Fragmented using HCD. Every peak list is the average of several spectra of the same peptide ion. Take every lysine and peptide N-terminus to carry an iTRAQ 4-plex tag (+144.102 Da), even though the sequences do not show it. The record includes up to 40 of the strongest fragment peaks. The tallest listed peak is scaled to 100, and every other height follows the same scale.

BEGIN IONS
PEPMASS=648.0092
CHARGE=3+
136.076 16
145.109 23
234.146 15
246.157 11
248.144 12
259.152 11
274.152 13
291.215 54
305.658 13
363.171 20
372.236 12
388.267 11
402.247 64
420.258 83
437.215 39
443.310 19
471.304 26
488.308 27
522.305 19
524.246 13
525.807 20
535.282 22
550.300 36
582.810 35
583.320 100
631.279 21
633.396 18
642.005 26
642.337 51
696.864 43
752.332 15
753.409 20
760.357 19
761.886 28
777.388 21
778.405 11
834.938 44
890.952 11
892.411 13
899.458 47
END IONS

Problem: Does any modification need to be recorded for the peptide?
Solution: No.

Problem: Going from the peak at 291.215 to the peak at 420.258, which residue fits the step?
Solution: Here the gap is 129.043, a match for glutamate (E) with its residue mass of 129.043.

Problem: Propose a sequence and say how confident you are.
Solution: EYIVEKDQNDEK
Est. probability: 99%

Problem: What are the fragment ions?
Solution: Y immonium = 136.076; intact tag = 145.109; a1 = 246.157; b1 = 274.152; y1 = 291.215; y2-H2O = 402.247; y2 = 420.258; b2 = 437.215; a3 = 522.305; b6 2+ = 525.807; y3 = 535.282; b3 = 550.300; y7 2+ = 582.810; b7 2+ = 583.320; prec-H2O 3+ = 642.005; prec-NH3 3+ = 642.337; y9 2+ = 696.864; y10 2+ = 753.409; y5-NH3 = 760.357; b10 2+ = 761.886; y5 = 777.388; b5 = 778.405; y11 2+ = 834.938; y6 = 892.411

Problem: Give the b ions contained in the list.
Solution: b1, b2, b3, b5, b6, b7 and b10.

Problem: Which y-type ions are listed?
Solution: y1, y2, y3, y5, y6, y7, y9, y10 and y11.